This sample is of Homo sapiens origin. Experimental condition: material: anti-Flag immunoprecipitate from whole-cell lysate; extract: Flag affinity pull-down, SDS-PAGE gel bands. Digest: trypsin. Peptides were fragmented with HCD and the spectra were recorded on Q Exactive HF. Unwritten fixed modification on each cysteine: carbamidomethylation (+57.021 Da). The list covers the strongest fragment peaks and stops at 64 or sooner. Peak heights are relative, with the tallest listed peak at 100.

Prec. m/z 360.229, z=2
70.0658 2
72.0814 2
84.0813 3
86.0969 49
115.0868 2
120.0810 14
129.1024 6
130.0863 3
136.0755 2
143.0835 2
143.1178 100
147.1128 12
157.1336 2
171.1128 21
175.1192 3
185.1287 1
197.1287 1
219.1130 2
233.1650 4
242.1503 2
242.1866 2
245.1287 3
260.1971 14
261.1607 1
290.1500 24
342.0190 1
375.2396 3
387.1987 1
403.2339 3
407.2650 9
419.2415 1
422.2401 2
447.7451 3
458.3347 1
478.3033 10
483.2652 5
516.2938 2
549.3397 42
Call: GLAAFLK
Assignment confidence: firm, 99%
Theoretical neutral mass: 718.4378 Da
Explained intensity: 90%
Bonds covered: 5 of 6
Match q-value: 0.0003
Source protein: Splicing factor 3B subunit 1 (SF3B1, O75533)
Location: 742-748
Precursor neutral mass: 718.443 Da
Fragment matches: 147.1128 y1 | 260.1971 y2 | 407.2650 y3 | 478.3033 y4 | 549.3397 y5 | 171.1128 b2 | 242.1503 b3 | 129.1024 y1-18 | 130.0863 y1-17 | 242.1866 y2-18 | 143.1178 a2 | 157.1336 int. LA-28 | 185.1287 int. LA | 219.1130 int. AF | 233.1650 int. FL-28 | 261.1607 int. FL | 290.1500 int. AAF | 403.2339 int. LAAF | 84.0813 imm. K-17 | 86.0969 imm. L/I | 120.0810 imm. F